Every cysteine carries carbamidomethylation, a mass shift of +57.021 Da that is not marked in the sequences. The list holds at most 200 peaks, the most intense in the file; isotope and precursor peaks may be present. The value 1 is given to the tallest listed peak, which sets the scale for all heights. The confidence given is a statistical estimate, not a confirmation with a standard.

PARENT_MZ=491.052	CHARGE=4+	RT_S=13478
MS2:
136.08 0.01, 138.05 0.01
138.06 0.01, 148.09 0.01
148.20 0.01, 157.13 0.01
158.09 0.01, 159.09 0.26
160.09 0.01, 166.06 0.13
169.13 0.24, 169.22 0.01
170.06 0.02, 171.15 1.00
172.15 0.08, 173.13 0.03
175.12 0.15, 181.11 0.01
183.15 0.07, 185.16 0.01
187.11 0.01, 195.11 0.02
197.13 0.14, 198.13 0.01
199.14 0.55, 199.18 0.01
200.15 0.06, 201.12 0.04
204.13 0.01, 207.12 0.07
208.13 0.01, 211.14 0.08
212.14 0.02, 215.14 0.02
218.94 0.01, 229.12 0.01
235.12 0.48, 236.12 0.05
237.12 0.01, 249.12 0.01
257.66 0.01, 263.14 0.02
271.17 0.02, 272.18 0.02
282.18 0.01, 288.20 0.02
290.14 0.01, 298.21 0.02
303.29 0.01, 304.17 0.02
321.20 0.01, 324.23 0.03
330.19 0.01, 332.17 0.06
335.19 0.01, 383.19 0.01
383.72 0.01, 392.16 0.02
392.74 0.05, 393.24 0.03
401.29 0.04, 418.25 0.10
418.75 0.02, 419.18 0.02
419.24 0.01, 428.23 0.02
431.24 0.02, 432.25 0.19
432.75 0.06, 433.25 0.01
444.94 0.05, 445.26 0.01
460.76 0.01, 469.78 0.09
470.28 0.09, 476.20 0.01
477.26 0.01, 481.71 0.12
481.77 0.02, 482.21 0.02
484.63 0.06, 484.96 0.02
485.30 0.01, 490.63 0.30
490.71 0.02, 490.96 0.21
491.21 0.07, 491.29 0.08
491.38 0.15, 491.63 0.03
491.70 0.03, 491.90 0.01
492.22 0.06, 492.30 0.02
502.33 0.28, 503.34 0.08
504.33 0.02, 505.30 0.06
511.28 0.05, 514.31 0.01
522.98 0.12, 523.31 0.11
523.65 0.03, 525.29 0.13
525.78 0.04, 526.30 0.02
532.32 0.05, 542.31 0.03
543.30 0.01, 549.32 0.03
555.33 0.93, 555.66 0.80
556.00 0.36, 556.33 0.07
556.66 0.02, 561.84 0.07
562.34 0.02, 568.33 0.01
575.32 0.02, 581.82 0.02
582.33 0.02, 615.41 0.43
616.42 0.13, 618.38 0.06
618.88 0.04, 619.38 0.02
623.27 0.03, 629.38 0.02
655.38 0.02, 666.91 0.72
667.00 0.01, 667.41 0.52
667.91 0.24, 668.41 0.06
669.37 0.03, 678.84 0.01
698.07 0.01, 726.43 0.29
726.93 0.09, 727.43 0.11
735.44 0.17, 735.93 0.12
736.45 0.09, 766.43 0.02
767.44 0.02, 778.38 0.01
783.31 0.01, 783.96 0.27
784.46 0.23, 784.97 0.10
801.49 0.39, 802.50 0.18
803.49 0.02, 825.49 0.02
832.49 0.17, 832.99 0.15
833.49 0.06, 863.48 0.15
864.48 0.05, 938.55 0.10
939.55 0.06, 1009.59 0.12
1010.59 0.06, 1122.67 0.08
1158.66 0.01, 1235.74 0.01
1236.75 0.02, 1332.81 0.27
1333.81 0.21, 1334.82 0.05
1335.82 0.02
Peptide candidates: unknown
Neutral mass: 1960.179 Da

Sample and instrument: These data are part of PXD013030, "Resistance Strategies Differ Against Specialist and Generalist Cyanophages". Sample details: organism: Synechococcus; treatment: cyanophage infection. The protein sample was treated with trypsin for digestion. Peptides were fragmented with HCD and the spectra were recorded on Q Exactive.